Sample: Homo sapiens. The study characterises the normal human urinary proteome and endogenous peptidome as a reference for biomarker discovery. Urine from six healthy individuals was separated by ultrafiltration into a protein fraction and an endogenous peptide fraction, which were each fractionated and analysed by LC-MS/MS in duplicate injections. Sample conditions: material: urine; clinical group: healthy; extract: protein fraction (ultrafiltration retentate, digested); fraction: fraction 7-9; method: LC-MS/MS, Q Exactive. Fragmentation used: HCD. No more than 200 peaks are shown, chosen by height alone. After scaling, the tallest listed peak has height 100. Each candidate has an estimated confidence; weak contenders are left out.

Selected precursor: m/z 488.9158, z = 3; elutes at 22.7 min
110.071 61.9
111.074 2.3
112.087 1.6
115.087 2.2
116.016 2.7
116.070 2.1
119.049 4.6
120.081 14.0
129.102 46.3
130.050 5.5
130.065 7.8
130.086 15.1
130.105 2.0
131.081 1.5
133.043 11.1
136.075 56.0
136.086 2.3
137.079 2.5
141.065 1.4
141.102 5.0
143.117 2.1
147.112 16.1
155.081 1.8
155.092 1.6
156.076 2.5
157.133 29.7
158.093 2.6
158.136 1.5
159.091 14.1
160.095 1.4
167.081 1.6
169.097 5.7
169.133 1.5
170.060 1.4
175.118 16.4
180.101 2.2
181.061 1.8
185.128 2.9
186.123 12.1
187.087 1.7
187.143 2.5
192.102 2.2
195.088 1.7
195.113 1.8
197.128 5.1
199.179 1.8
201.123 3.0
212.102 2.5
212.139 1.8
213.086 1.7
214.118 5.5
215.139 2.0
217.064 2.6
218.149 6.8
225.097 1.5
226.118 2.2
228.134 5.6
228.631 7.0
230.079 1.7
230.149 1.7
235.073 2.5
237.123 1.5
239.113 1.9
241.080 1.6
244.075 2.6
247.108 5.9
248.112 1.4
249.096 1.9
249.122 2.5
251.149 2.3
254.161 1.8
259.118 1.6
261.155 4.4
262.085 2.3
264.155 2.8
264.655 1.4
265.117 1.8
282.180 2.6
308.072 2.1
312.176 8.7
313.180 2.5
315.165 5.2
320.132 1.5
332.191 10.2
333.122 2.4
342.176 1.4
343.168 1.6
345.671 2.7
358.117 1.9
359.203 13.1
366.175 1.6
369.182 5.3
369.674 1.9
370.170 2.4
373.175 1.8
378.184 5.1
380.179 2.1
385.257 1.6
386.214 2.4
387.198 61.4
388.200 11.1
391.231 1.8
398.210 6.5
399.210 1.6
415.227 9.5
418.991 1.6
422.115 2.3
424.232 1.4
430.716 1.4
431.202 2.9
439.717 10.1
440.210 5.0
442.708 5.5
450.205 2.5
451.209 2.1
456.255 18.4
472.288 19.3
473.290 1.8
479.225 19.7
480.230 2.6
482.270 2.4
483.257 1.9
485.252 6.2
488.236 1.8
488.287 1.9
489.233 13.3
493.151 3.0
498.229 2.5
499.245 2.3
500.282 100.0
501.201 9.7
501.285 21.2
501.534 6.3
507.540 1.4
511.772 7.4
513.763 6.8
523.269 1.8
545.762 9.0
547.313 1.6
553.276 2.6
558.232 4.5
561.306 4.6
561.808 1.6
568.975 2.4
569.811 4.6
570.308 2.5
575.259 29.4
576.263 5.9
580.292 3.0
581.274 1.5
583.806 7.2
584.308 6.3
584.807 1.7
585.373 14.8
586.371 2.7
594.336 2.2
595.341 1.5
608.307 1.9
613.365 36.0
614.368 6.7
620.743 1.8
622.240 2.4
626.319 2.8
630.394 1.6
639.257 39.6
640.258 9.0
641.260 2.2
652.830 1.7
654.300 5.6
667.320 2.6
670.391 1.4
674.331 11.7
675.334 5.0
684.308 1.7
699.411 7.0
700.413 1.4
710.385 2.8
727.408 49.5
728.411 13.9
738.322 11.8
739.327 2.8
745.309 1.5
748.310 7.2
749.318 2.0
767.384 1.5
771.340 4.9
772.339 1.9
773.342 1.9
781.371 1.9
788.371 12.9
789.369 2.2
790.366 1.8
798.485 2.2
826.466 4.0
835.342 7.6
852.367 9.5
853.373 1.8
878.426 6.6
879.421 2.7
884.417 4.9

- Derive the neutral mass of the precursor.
  Subtract 1.00728 from the m/z and multiply the result by 3: 1463.726 Da.

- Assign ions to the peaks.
  y1 at 147.112 | y2 at 218.149 | y3 at 332.191 | y4 at 479.225 | y5 at 639.257 | y5++ at 320.132 | y6 at 738.322 | y7 at 852.367 | b3 at 387.198 | b4 at 500.282 | b5 at 613.365 | b6 at 727.408 | y1-H2O at 129.102 | y1-NH3 at 130.086 | y2-NH3 at 201.123 | y3-NH3 at 315.165 | y4-CH4SO at 415.227 | y5-CH4SO at 575.259 | y6-CH4SO at 674.331 | y7-CH4SO at 788.371 | y7-NH3 at 835.342 | b3-NH3 at 370.170 | b4-H2O at 482.270 | b4-NH3 at 483.257 | b6-NH3 at 710.385 | a3 at 359.203 | a4 at 472.288 | a5 at 585.373 | a6 at 699.411 | internal M(ox)NA at 333.122 | internal C(cam)M(ox)N at 422.115 | internal C(cam)M(ox)NA at 493.151 | imm R-NH3 at 112.087 | imm C(cam) at 133.043 | b3 M+1 at 388.200 | a4 M+1 at 473.290 | y4 M+1 at 480.230 | b4 M+1 at 501.285 | y5-CH4SO M+1 at 576.263 | a5 M+1 at 586.371 | b5 M+1 at 614.368 | y5 M+1 at 640.258 | y5 M+2 at 641.260 | y6-CH4SO M+1 at 675.334 | a6 M+1 at 700.413 | b6 M+1 at 728.411 | y6 M+1 at 739.327 | y7-CH4SO M+1 at 789.369 | y7-CH4SO M+2 at 790.366 | y7 M+1 at 853.373

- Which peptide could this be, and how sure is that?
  {"RTELLNVC(cam)M(ox)NAK": "99%"}